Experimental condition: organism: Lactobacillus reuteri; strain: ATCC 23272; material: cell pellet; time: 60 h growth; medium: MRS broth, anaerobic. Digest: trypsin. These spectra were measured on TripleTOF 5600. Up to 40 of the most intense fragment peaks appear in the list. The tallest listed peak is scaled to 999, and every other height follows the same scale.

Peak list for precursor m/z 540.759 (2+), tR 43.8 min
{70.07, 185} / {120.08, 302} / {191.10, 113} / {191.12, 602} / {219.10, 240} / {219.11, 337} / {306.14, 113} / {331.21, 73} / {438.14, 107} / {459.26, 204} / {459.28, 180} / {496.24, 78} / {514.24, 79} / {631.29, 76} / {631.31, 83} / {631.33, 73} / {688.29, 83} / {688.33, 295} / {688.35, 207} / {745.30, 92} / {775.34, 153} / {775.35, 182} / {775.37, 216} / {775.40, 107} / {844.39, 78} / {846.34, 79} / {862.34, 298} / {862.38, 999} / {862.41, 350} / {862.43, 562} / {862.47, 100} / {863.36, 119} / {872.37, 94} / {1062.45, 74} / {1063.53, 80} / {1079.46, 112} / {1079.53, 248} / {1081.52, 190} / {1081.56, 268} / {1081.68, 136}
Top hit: AFSSGGDQGVR (confidence 0.99)
Modifications: none
Molecular formula: C44H69N15O17
Monoisotopic mass: 1079.4996 Da
Explained intensity: 34%
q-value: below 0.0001
Protein match: 1,4-dihydroxy-2-naphthoyl-CoA synthase (menB, A5VJX6)
Location: 70-80
Taxon: Limosilactobacillus reuteri
Peak identities:
| m/z | ion |
|---|---|
| 120.08 | immonium F |
| 191.12 | a2 |
| 219.11 | b2 |
| 306.14 | b3 |
| 331.21 | y3 |
| 459.26 | y4 |
| 496.24 | y10-H2O 2+ |
| 631.31 | y6 |
| 688.33 | y7 |
| 775.37 | y8 |
| 844.39 | y9-H2O |
| 862.41 | y9 |